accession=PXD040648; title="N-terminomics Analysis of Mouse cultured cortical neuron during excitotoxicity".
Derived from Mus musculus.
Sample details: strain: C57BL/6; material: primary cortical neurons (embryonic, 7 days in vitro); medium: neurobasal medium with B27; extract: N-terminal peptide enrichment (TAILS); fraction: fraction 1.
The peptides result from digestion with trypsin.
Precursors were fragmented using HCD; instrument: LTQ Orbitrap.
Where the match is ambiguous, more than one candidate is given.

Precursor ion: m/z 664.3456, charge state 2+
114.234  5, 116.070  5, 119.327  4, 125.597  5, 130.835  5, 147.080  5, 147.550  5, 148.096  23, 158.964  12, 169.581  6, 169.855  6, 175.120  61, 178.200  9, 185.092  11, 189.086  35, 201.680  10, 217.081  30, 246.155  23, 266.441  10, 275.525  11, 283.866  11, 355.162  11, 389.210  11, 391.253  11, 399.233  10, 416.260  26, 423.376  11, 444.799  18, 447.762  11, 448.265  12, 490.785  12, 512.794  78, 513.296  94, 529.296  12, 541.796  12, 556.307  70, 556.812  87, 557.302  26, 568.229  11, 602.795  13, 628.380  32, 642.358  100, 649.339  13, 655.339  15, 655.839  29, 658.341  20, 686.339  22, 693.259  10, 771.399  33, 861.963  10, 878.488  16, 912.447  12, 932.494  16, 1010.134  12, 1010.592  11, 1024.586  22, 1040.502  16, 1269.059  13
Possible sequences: {"SESPK(me2)EPEQLR": "probable"}
Elemental formula: C56H94N16O21
Calculated monoisotopic mass: 1326.6779 Da
Backbone bonds with an ion: 7 of 10
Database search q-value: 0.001
Source protein: Heterogeneous nuclear ribonucleoprotein A1 (Hnrnpa1, P49312)
Residues: 4-14
Neutral mass: 1326.677 Da
What each peak is:
mz,ion
642.36,y5
513.30,y8++ 13C
556.81,y9++ 13C
512.79,y8++
556.31,y9++
175.12,y1
189.09,a2
771.40,y6
217.08,b2
655.84,precursor-NH3++
416.26,y3
557.30,b5
686.34,b6
1024.59,y8
658.34,a6
1040.50,b9
655.34,precursor-H2O++
912.45,b8
529.30,a5
185.09,int SP
355.16,int PEQ
399.23,y3-NH3